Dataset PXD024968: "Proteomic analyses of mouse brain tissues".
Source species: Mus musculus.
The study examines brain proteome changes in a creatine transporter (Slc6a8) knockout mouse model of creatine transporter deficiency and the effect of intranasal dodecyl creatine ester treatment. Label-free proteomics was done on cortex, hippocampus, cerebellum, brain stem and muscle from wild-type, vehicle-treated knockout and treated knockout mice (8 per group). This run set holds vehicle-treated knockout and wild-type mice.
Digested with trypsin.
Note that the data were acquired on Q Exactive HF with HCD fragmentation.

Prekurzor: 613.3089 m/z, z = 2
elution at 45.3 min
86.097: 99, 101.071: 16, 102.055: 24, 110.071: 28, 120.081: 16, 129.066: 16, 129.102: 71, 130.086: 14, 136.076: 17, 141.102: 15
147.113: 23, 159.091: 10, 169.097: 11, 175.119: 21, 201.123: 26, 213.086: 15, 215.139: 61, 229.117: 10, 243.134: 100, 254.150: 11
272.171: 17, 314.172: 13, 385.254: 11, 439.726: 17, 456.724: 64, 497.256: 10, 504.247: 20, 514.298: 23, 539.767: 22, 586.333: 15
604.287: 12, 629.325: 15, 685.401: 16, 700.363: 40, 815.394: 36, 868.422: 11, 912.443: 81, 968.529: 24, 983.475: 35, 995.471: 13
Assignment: LEAPDADELPR
Est. probability: 99%
Modified residues: none
Calculated monoisotopic mass: 1224.5986 Da
Intensity explained: 62%
Backbone bonds with an ion: 9 of 10
Protein: Aconitate hydratase, mitochondrial (Aco2, Q99KI0)
Location: 524-534
Taxon: Mus musculus
Precursor neutral mass: 1224.603 Da
Identified fragments: immonium L/I at 86.097, immonium E at 102.055, AP-CO internal at 141.102, AP internal at 169.097, y1+ at 175.119, PD internal at 213.086, a2+ at 215.139, b2+ at 243.134, y2+ at 272.171, b3+ at 314.172, y3+ at 385.254, y8++ at 456.724, y4+ at 514.298, y5+ at 629.325, y6+ at 700.363, y7+ at 815.394, y8+ at 912.443, y9+ at 983.475